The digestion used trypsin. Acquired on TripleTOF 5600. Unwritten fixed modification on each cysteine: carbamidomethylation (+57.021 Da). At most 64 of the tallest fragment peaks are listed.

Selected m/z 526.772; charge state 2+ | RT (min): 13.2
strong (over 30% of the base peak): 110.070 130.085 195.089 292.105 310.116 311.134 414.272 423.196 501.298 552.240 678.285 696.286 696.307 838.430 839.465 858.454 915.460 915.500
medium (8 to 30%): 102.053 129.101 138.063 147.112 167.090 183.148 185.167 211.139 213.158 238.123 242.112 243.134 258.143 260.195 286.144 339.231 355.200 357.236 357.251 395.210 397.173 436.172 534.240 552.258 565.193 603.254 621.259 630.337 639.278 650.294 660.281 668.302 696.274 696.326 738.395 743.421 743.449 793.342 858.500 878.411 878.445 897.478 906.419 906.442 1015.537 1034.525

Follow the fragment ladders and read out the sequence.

The precursor at m/z 526.772 with charge 2+ has a neutral mass of 1051.529 Da.

y ladder (C-terminus first), start = water + proton (19.018):
y1 147.112: +128.094 = K
y2 260.195: +113.083 = L/I
y3 357.251: +97.056 = P
y4 414.272: +57.021 = G
y5 501.298: +87.026 = S
y6 630.337: +129.039 = E
y7 743.421: +113.084 = L/I
y8 858.454: +115.033 = D
y9 915.460: +57.006 = G
Whole peptide (MH+) minus the last y ion: 137.08 = H

b ions, from the N-terminus, starting at a proton (1.007):
b2 195.089: +194.082 = a gap consistent with G + H
b3 310.116: +115.027 = D
b4 423.196: +113.080 = L/I
b5 552.240: +129.044 = E
b6 639.278: +87.038 = S
b7 696.286: +57.008 = G
b8 793.342: +97.056 = P
b9 906.442: +113.100 = L/I
End of the b ladder to MH+ - H2O: 128.08 = K

The peptide matched here is HGDLESGPLK; its mass is calculated as 1051.530 Da. Telling L from I takes more than these masses.

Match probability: 0.99
Annotation: y1 +K at 147.11, y2 +L at 260.20, y3 +P at 357.25, y4 +G at 414.27, y5 +S at 501.30, y6 +E at 630.34, y7 +L at 743.42, y8 +D at 858.45, y9 +G at 915.46, b2 +HG at 195.09, b3 +D at 310.12, b4 +L at 423.20, b5 +E at 552.24, b6 +S at 639.28, b7 +G at 696.29, b8 +P at 793.34, b8++ at 397.17, b9 +L at 906.44, y1-H2O at 129.10, y1-NH3 at 130.09, y9-H2O at 897.48, b3-H2O at 292.11, b5-H2O at 534.24, b6-H2O at 621.26, b6-H2O++ at 311.13, b7-H2O at 678.29, a2 at 167.09, internal SGP at 242.11, internal LE at 243.13, imm E at 102.05, imm H at 110.07